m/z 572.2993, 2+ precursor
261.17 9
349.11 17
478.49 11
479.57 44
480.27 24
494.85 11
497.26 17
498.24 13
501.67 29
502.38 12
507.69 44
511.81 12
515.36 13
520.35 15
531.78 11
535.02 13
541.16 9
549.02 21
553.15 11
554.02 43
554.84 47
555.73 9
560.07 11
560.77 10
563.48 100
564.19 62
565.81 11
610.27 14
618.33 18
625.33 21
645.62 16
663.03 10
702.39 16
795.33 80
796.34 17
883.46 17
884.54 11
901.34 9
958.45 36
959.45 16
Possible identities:
#1 NAYGLQHVNK	0.99
Chemical formula: C50H78N16O15; Error: +0.7 ppm; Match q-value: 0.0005
Peak annotations:
261.17	y2
497.26	y4
625.33	y5
795.33	y7
958.45	y8
479.57	y8 2+
515.36	y9 2+
349.11	b3
883.46	b8
563.48	precursor-H2O 2+
564.19	precursor-NH3 2+
796.34	y7 13C
884.54	b8 13C
959.45	y8 13C

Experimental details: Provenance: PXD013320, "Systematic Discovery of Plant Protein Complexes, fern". The sample was prepared from Ceratopteris richardii. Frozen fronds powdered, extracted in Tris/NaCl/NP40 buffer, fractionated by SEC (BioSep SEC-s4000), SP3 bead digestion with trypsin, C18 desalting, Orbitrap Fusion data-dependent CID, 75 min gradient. Recorded for this sample: run type: fraction series; material: frond extract; extract: native extract, size exclusion chromatography. Proteins were proteolysed with trypsin. The experiment used Orbitrap Fusion as its mass spectrometer. MS2 resolution: low (0.5 m/z tolerance).